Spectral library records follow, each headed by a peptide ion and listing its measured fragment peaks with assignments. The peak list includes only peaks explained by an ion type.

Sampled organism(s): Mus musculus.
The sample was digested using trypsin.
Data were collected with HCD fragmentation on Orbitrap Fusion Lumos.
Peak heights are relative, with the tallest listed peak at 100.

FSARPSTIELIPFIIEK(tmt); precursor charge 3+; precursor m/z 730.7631
120.081 (10) [imm F]
217.133 (36) [internal-PF-CO]
230.170 (17) [whole tag]
243.134 (4) [internal-IE]
245.128 (43) [internal-PF]
358.213 (14) [internal-IPF]
376.276 (39) [y1]
462.246 (8) [b4]
471.297 (2) [internal-LIPF]
487.308 (5) [y2-H2O]
495.256 (5) [b9++]
505.318 (55) [y2]
618.402 (67) [y3]
747.378 (15) [b7]
832.467 (6) [a8]
860.463 (12) [b8]
878.555 (15) [y5]
961.510 (17) [a9]
972.488 (3) [b9-NH3]
975.607 (60) [y6]
989.504 (100) [b9]
1074.594 (21) [a10]
1075.596 (21) [a10 iso1]
1102.589 (45) [b10]
1187.677 (49) [a11]
1188.680 (60) [a11 iso1]
1215.672 (19) [b11]
1216.675 (23) [b11 iso1]
Confidence: 0.99

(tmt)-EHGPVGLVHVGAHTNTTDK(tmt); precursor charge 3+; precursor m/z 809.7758
209.140 (13) [internal-VH-CO]
230.170 (65) [whole tag]
237.134 (17) [internal-VH]
331.218 (12) [a1]
359.213 (32) [b1]
375.211 (11) [b5++]
376.276 (83) [y1]
403.722 (54) [b6++]
460.264 (31) [b7++]
468.277 (15) [a2]
491.303 (23) [y2]
496.272 (32) [b2]
509.798 (18) [b8++]
514.272 (14) [y7-H2O++]
553.293 (44) [b3]
578.327 (37) [b9++]
592.350 (27) [y3]
656.372 (22) [b11++]
691.891 (11) [b12++]
693.398 (29) [y4]
705.371 (12) [y11++]
721.419 (13) [a5]
749.414 (18) [b5]
804.108 (12) [parent-NH3+++]
806.436 (40) [b6]
807.440 (67) [y5]
891.525 (25) [a7]
908.488 (66) [y6]
919.520 (74) [b7]
990.594 (22) [a8]
1018.588 (100) [b8]
1045.546 (33) [y7]
1127.652 (12) [a9]
1155.645 (22) [b9]
1173.605 (51) [y9]
1272.676 (17) [y10]
1409.736 (12) [y11]
Confidence: 0.99